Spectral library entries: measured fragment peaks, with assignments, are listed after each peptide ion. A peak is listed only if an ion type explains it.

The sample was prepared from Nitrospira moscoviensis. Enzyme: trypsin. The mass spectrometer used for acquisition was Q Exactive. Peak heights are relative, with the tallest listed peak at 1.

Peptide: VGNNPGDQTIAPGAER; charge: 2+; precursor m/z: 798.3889
175.118 ; intensité 0.34 = y1
270.107 ; intensité 0.31 = internal PGD
398.167 ; intensité 0.30 = internal PGDQ
512.250 ; intensité 0.24 = y5-NH3
529.269 ; intensité 1.00 = y5
600.310 ; intensité 0.78 = y6
606.302 ; intensité 0.39 = y12++
713.390 ; intensité 0.38 = y7
814.440 ; intensité 0.27 = y8
942.501 ; intensité 0.31 = y9
1114.546 ; intensité 0.32 = y11
1211.593 ; intensité 0.77 = y12
How sure: very high

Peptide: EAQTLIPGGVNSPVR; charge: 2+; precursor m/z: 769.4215
112.087 ; intensité 0.03 = R-NH3 immonium
175.120 ; intensité 0.12 = y1
183.078 ; intensité 0.06 = b2-H2O
201.087 ; intensité 0.03 = b2
212.104 ; intensité 0.08 = internal PGG
214.119 ; intensité 0.03 = internal GGV
301.152 ; intensité 0.04 = a3
311.136 ; intensité 0.09 = b3-H2O
325.189 ; intensité 0.02 = internal IPGG
329.147 ; intensité 0.08 = b3
343.199 ; intensité 0.03 = internal QTL
354.215 ; intensité 0.03 = y3-NH3
412.184 ; intensité 0.15 = b4-H2O
430.194 ; intensité 0.04 = b4
458.273 ; intensité 0.04 = y4
515.284 ; intensité 0.03 = a5
525.269 ; intensité 0.09 = b5-H2O
543.280 ; intensité 0.06 = b5
865.447 ; intensité 0.04 = y9-NH3
882.480 ; intensité 1.00 = y9
995.568 ; intensité 0.20 = y10
How sure: very high